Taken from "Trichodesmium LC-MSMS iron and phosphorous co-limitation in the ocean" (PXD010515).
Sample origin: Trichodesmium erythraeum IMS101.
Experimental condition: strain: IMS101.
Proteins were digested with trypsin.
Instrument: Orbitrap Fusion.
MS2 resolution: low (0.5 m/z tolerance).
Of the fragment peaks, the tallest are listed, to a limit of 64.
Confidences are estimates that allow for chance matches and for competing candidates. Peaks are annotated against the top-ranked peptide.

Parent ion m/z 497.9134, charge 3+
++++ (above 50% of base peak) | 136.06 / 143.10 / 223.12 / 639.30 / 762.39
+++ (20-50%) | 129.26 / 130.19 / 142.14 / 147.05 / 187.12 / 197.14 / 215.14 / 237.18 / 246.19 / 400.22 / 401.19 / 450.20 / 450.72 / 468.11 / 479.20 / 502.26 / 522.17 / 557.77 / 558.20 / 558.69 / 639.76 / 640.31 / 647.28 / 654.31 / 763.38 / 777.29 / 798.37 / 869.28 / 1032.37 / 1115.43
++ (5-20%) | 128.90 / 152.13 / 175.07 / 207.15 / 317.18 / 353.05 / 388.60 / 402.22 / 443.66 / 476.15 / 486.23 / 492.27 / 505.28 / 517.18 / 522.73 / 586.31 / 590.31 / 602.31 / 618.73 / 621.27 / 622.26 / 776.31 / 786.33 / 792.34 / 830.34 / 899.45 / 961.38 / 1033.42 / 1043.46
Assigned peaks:
y1 +K: 147.05
y2 +V: 246.19
y3 +A: 317.18
y5 +GM: 505.28
y7 +AA: 647.28
y8 +D: 762.39
y9 +H: 899.45
y9^2: 450.20
y11 +GS: 1043.46
y11^2: 522.17
y12^2 +A: 557.77
y13^2 +Y: 639.30
b2 +LT: 215.14
b2-H2O: 197.14
a2: 187.12
imm(Y): 136.06
y8+i: 763.38
Likeliest peptide: LTYAGSHDAAGMAVK (near certain)
Formula: C64H102N18O21S | Monoisotopic mass: 1490.7188 Da | Error: -0.3 ppm | Matched intensity: 35% | Bonds covered: 10 of 14 | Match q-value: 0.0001 | Protein match: Phosphonate ABC transporter, periplasmic phosphonate-binding protein (Tery_4993, Q10V17)